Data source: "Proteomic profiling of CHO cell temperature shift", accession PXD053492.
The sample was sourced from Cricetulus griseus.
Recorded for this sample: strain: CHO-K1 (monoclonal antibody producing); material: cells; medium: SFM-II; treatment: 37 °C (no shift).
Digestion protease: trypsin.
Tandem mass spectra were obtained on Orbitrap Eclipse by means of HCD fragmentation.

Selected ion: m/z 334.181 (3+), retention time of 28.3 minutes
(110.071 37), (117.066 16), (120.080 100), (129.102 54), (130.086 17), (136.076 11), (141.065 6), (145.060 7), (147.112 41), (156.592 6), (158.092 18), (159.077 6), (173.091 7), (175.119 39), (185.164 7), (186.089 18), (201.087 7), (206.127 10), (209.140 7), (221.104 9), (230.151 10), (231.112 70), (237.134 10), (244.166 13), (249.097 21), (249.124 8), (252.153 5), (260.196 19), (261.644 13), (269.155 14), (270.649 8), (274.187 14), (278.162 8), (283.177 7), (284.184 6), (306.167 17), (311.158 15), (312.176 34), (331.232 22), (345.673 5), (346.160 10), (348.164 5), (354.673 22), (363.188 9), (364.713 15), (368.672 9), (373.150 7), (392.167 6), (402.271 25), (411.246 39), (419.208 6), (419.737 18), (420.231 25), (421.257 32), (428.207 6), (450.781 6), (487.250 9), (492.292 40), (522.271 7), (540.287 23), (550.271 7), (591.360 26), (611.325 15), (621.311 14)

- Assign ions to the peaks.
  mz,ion
175.119,y1 +R
274.187,y2 +V
421.257,y3 +F
492.292,y4 +A
591.360,y5 +V
364.713,y6²⁺ +H
145.060,b2 +GS
158.092,y1-NH3
420.231,y7-NH3²⁺
392.167,b4-H2O
117.066,a2
110.071,imm(H)
120.080,imm(F)

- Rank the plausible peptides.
  GSQHVAFVR 99%

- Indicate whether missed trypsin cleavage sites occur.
  Missed cleavages: none.

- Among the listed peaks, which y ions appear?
  y1, y2, y3, y4, y5 and y6.